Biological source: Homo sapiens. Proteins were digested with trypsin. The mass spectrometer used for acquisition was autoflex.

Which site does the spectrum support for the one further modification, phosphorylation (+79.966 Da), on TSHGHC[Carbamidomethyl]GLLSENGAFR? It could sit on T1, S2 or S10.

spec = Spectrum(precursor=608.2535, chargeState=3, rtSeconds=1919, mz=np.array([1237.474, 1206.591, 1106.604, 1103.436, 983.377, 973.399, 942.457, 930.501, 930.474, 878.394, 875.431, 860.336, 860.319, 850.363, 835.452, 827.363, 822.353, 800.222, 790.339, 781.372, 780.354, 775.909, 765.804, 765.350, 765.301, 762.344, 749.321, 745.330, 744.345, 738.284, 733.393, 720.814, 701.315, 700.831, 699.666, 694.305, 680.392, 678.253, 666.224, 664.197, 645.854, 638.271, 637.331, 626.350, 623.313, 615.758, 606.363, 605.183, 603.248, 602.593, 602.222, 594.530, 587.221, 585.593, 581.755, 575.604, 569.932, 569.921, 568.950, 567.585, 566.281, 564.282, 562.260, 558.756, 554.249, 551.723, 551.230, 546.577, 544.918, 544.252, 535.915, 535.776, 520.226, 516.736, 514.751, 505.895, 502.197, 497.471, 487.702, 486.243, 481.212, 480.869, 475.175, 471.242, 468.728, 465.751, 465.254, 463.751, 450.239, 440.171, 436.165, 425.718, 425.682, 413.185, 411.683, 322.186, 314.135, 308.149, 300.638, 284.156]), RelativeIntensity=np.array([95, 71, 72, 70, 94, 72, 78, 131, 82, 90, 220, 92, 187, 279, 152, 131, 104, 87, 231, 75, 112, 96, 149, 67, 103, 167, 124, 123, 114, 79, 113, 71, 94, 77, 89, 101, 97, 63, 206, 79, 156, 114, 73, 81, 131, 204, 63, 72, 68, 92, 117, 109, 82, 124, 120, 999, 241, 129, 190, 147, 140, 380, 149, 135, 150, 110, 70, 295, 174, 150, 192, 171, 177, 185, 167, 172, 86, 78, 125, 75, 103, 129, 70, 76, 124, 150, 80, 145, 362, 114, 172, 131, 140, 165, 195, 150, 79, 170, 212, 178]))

TSHGHC[Carbamidomethyl]GLLS[Phospho]ENGAFR, modified at S10. With the modification on S10 there is a fit to b8++ at 425.682, b5 at 520.226 and b8 at 850.363; with it on S2 there is not. Putting the modification on S10 matches b8++ at 425.682, b5 at 520.226 and b8 at 850.363; putting it on T1 does not.

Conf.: confident
Fragment annotation: 322.186 y2, 425.682 b8++, 450.239 y4, 516.736 b10-H3PO4++, 520.226 b5, 564.282 y5, 575.604 precursor-H3PO4+++, 602.593 precursor-NH3+++, 638.271 b12-H3PO4++, 678.253 b12-H2O++, 720.814 y12++, 749.321 y13++, 762.344 y7-H3PO4, 850.363 b8, 860.336 y7, 875.431 y8-H3PO4, 973.399 y8